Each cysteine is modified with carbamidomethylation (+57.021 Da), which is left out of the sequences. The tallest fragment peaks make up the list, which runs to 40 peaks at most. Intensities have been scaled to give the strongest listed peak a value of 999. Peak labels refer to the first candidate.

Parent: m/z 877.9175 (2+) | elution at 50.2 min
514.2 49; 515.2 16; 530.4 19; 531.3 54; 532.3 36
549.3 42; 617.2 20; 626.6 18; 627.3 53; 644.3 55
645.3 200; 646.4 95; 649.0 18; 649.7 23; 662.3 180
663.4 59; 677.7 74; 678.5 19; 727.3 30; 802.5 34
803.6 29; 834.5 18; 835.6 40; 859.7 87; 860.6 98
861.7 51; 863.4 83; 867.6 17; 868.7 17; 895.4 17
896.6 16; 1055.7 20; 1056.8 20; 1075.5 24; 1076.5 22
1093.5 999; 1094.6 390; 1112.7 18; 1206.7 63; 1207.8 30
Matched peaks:
y10 1093.5
y10 isotope 1094.6
b6-NH3 645.3
b6 662.3
a8 860.6
b6-NH3 isotope 646.4
y11 1206.7
b6 isotope 663.4
b6-H2O 644.3
b5-H2O 531.3
b5 549.3
y11 isotope 1207.8
y10-H2O 1075.5
Putative peptide: DNFTAIPEGTNGVEER(+6.02) (prob. 60%)

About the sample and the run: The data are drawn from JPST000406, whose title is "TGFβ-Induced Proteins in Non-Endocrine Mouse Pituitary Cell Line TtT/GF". Taxon: Mus musculus. Recorded for this sample: strain: TtT/GF; material: cultured cells; silac mix: vehicle (light) and SB431542 TGFβ receptor I inhibitor (heavy); fraction: fraction 2. Digestion of the proteins employed trypsin. Instrument for these spectra: LTQ Orbitrap. Fragments were measured at unit resolution, so match them within 0.5 m/z.